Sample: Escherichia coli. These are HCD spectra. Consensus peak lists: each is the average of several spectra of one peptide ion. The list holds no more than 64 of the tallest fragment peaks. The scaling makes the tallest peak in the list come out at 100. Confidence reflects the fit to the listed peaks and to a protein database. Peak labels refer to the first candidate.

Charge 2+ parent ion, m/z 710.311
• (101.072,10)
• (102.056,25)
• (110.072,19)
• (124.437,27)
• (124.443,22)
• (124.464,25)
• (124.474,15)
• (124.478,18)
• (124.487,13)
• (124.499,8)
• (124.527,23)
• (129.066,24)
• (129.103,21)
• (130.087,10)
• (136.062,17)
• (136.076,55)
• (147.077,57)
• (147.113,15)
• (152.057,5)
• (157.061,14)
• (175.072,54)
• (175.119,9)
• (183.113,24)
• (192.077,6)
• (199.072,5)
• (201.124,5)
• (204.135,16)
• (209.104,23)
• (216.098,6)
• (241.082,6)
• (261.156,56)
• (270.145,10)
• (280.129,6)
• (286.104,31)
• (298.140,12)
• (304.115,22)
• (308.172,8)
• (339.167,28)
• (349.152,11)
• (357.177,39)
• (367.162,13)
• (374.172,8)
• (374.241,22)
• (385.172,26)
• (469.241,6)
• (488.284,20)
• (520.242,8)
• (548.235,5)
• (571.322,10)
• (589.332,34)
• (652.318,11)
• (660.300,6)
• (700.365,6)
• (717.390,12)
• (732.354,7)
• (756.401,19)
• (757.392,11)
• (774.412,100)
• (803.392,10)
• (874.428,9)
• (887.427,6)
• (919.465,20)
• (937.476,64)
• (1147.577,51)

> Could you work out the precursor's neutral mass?
In daltons, 1418.607, from (m/z − 1.00728) × 2.

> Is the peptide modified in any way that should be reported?
Yes, phosphorylation on S2.

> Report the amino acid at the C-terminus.
K (lysine).

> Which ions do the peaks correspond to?
ion	m/z
y1	147.11
y2	204.14
y3	261.16
y4	374.24
y5	488.28
y6	589.33
y7	717.39
y8	774.41
y9	937.48
y9²⁺	469.24
y1-H2O	129.10
y1-NH3	130.09
y6-H2O	571.32
y7-NH3	700.37
y8-H2O	756.40
y8-NH3	757.39
y9-H2O	919.47
y11-H2O	1147.58
b2-H3PO4	157.06
b3-H3PO4	286.10
b4-H3PO4	385.17
b5-H3PO4	548.24
TN internal	216.10
YGQ internal	349.15
Imm-Q	101.07
Imm-E	102.06
Imm-Y	136.08

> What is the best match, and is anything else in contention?
1) SS(ph)EVYGQTNIGGK: highly likely, 85%
2) S(ph)SEVYGQTNIGGK: less likely, 10%

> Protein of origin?
Glycerol kinase (glpK, P0A6F3), residues 221 to 233.